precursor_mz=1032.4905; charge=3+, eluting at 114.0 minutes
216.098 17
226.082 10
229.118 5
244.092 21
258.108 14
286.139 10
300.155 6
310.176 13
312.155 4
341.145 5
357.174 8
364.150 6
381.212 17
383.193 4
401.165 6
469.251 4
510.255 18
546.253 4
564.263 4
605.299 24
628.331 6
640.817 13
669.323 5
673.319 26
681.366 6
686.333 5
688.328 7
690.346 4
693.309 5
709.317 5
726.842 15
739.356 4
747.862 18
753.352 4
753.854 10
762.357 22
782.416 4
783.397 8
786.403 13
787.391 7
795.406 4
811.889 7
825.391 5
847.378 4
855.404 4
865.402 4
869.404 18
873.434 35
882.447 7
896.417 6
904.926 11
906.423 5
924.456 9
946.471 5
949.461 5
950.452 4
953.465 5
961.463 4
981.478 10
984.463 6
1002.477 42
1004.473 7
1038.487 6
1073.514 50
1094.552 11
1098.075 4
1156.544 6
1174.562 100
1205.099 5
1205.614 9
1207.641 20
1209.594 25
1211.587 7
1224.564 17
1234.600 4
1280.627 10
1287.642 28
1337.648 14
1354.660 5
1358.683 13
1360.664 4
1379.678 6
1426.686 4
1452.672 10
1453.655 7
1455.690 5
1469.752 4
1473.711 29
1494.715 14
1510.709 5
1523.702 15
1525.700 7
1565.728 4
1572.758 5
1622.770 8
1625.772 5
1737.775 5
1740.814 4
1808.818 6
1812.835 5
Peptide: NEPYALHVNGEIDAVDAITAESLYEAYK (prob. 90%)
Chemical formula: C138H207N33O48
Calculated mass: 3094.4771 Da
Matched intensity: 66%
Bonds covered: 22 of 27
Stretches of unproven order: N1-E2, Y4-L6, G10-E11, Y27-K28
Peak assignments:
- 216.098: a2+
- 226.082: b2-H2O+
- 229.118: ID internal
- 244.092: b2+
- 286.139: DAV internal
- 300.155: GEI internal
- 310.176: y2+
- 341.145: b3+
- 357.174: AVDA internal
- 364.150: YEA internal
- 381.212: y3+
- 401.165: DAVD internal
- 510.255: y4+
- 669.323: b12++
- 673.319: y5+
- 681.366: PYALHV internal
- 688.328: b6+
- 726.842: b13++
- 753.352: b14-H2O++
- 753.854: b14-NH3++
- 762.357: b14++
- 786.403: y6+
- 811.889: b15++
- 825.391: b7+
- 869.404: b16++
- 873.434: y7+
- 896.417: b17-NH3++
- 904.926: b17++
- 924.456: b8+
- 961.463: b18++
- 984.463: y8-H2O+
- 1002.477: y8+
- 1038.487: b9+
- 1073.514: y9+
- 1156.544: y10-H2O+
- 1174.562: y10+
- 1224.564: b11+
- 1287.642: y11+
- 1337.648: b12+
- 1358.683: y12+
- 1426.686: y26++
- 1452.672: b13+
- 1455.690: y13-H2O+
- 1473.711: y13+
- 1523.702: b14+
- 1572.758: y14+
- 1622.770: b15+
- 1740.814: y16-H2O+
- 1808.818: b17+

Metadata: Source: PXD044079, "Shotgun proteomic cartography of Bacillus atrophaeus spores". The biological source of the sample is Bacillus atrophaeus ATCC 9372. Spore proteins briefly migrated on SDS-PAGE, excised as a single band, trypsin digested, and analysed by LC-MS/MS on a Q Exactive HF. The sample: strain: ATCC 9372; material: spores; extract: SDS-PAGE single band, trypsin digest. Digestion: trypsin. What were the spectra measured on? Q Exactive HF.